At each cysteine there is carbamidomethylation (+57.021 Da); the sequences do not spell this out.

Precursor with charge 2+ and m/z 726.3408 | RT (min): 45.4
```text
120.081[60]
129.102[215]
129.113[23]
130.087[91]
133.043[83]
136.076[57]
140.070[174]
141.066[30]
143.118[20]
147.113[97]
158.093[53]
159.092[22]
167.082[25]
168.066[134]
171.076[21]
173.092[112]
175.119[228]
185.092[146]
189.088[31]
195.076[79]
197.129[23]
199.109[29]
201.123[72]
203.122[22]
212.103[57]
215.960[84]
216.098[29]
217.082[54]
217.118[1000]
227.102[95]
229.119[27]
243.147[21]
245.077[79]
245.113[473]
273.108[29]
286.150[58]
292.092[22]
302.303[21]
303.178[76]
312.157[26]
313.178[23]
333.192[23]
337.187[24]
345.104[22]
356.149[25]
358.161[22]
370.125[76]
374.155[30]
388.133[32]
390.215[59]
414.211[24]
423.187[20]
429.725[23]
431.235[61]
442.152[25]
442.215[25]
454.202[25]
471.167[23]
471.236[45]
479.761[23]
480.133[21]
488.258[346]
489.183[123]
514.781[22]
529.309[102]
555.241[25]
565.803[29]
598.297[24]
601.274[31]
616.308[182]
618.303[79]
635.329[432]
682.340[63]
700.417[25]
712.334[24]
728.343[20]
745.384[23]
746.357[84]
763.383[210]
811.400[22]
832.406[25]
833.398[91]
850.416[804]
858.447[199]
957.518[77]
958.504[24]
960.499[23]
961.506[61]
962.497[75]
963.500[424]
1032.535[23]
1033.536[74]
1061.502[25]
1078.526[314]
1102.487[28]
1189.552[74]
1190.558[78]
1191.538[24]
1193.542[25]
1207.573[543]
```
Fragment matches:
175.119 → y1
303.178 → y2
431.235 → y3
488.258 → y4
635.329 → y5
763.383 → y6
850.416 → y7
963.500 → y8
1078.526 → y9
1207.573 → y10
245.113 → b2
374.155 → b3
489.183 → b4
158.093 → y1-NH3
286.150 → y2-NH3
414.211 → y3-NH3
471.236 → y4-NH3
618.303 → y5-NH3
746.357 → y6-NH3
832.406 → y7-H2O
833.398 → y7-NH3
1061.502 → y9-NH3
1189.552 → y10-H2O
227.102 → b2-H2O
356.149 → b3-H2O
471.167 → b4-H2O
217.118 → a2
201.123 → int LS
216.098 → int SQ
217.082 → int ED-CO
229.119 → int DL
245.077 → int ED
273.108 → int E(+14.02)E
358.161 → int EDL
370.125 → int E(+14.02)ED-H2O
388.133 → int E(+14.02)ED
120.081 → Imm-F
129.113 → Imm-R
1190.558 → y10-H2O 13C
Putative peptide: TE(+14.02)EDLSQFGQQR
Conf.: 0.90
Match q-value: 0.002

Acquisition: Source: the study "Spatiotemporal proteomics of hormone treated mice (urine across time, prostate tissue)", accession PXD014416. The analysed material came from Mus musculus. Sample details: material: prostate; treatment: untreated; time: 8 weeks. Digestion of the proteins employed trypsin. Run on Q Exactive, fragmented with HCD.